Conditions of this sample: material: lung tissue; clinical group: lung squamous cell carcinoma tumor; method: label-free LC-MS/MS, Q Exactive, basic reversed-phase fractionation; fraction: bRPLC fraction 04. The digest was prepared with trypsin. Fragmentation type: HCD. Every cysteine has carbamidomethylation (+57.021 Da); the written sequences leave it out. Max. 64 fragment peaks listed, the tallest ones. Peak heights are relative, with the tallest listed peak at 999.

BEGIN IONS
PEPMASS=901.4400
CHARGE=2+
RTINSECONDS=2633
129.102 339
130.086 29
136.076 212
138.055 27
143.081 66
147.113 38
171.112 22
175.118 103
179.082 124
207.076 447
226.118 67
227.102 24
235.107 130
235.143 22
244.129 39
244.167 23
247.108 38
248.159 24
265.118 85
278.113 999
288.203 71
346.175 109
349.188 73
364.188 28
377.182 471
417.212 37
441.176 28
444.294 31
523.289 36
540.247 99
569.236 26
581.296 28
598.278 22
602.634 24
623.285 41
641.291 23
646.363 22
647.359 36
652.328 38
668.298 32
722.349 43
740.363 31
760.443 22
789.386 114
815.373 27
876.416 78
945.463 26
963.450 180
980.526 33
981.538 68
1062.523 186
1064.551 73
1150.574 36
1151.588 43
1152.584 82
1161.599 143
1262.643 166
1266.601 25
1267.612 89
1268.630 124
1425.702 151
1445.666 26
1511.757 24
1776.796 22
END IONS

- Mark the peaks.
  - y1, 147.113
- y2, 248.159
- y4, 523.289
- y5, 652.328
- y6, 789.386
- y7, 876.416
- y8, 963.450
- y9, 1062.523
- y10, 1161.599
- y10 2+, 581.296
- y11, 1262.643
- y12, 1425.702
- b1, 207.076
- b2, 278.113
- b3, 377.182
- b4, 540.247
- b5, 641.291
- b6, 740.363
- y1-H2O, 129.102
- y1-NH3, 130.086
- b5-H2O, 623.285
- b6-H2O, 722.349
- a1, 179.082
- a3, 349.188
- int AV, 171.112
- int YT-H2O, 247.108
- int YT, 265.118
- int VYT-H2O, 346.175
- int VYT, 364.188
- Y immonium, 136.076

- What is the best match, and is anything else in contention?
  (carb)-YAVYTVVSSHEQFTK
Certainty: high
Close rivals: none found

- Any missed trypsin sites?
  None present.

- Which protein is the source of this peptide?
  Integrin alpha-X (ITGAX, P20702), residues 922 to 936.